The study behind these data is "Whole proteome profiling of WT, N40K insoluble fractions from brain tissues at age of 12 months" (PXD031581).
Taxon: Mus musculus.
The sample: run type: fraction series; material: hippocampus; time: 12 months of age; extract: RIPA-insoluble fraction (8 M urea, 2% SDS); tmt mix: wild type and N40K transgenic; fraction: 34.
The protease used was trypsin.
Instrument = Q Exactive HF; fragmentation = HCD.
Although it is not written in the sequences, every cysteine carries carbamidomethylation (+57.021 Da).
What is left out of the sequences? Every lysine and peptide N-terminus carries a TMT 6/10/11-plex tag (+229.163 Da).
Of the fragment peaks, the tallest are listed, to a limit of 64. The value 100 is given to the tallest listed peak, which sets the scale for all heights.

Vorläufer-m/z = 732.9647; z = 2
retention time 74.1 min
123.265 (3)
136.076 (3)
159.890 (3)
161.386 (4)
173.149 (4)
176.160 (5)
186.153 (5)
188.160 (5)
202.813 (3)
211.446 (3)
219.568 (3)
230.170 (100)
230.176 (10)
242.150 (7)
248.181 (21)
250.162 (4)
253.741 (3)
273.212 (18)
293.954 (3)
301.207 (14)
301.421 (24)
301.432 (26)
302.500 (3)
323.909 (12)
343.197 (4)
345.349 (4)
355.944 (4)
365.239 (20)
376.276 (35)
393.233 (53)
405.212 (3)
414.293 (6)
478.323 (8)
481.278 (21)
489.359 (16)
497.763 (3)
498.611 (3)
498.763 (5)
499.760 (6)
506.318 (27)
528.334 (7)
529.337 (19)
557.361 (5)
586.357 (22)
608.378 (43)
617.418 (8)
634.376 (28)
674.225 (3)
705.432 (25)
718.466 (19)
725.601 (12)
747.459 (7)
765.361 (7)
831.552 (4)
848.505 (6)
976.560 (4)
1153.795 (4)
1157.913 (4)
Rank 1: YIQLTQLK
Chance of being right: 0.99
Modifications: only the fixed ones
Formula: C63[13C]8H119N13[15N]2O17
Monoisotopic mass: 1463.9117 Da
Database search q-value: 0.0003
Protein: Tetratricopeptide repeat protein 9B (Ttc9b, Q9D6E4)
Location: 208-215
Species: Mus musculus
Matched peaks:
376.276  y1
489.359  y2
617.418  y3
718.466  y4
831.552  y5
393.233  b1
506.318  b2
634.376  b3
747.459  b4
848.505  b5
976.560  b6
528.334  y7-NH3^2+
365.239  a1
478.323  a2
343.197  internal-QLT
136.076  immonium Y
230.170  whole tag